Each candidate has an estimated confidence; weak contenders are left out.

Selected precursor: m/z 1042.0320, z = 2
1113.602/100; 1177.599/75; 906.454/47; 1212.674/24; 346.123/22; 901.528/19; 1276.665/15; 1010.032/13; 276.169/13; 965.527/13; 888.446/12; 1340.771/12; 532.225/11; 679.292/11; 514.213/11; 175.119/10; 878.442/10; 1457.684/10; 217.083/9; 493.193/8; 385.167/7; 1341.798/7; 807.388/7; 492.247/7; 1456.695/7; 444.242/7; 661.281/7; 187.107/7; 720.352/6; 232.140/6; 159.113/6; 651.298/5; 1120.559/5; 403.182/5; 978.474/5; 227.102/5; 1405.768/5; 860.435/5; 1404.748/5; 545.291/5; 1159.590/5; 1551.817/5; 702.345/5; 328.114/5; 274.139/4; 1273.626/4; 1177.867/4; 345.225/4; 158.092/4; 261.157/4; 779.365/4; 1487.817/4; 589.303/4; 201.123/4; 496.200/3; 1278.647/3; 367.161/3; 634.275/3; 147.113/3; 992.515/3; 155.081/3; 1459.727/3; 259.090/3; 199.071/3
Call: SVSEEFKVPDGM[+15.9949]VGFIIGR [firm]
Mods: oxidation on M12
Error: +1.9 ppm
Intensity explained: 79%
Bond coverage: 11 of 18
Source protein: Far upstream element-binding protein 1 isoform X1 (fubp1, A0AB32TXQ2)
Position in protein: 89-107
Protein's organism: Danio rerio
Observed mass: 2082.049 Da
Stretches of unproven order: S1-V2, P9-D10, G11-I16
Annotated peaks:
y11-CH4SO: 1113.602
y11: 1177.599
b8: 906.454
y12-CH4SO: 1212.674
SEE internal: 346.123
y9-CH4SO: 901.528
y12: 1276.665
precursor-CH4SO(2+): 1010.032
FK internal: 276.169
y9: 965.527
b8-H2O: 888.446
y13-CH4SO: 1340.771
b5: 532.225
b6: 679.292
b5-H2O: 514.213
y1: 175.119
SE internal: 217.083
SEEF internal: 493.193
b4-H2O: 385.167
b7: 807.388
b6-H2O: 661.281
b2: 187.107
y2: 232.140
a2: 159.113
a6: 651.298
b4: 403.182
y13: 1404.748
y11-H2O: 1159.590
y14: 1551.817
SEE-H2O internal: 328.114
b3: 274.139
y3: 345.225
y1-NH3: 158.092
FI internal: 261.157
y11(2+): 589.303
EE internal: 259.090
SE-H2O internal: 199.071

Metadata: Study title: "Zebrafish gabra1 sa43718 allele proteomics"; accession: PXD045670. Sample source (organism): Danio rerio. Proteomics of whole brain homogenates from zebrafish larvae carrying the gabra1 sa43718 nonsense allele compared with wildtype siblings. Pools of nine brains per genotype with two biological replicates were analysed to find proteins with abnormal expression after loss of gabra1 function. Recorded for this sample: material: whole brain homogenate. Proteolytic enzyme: trypsin. The instrument in this experiment was Q Exactive.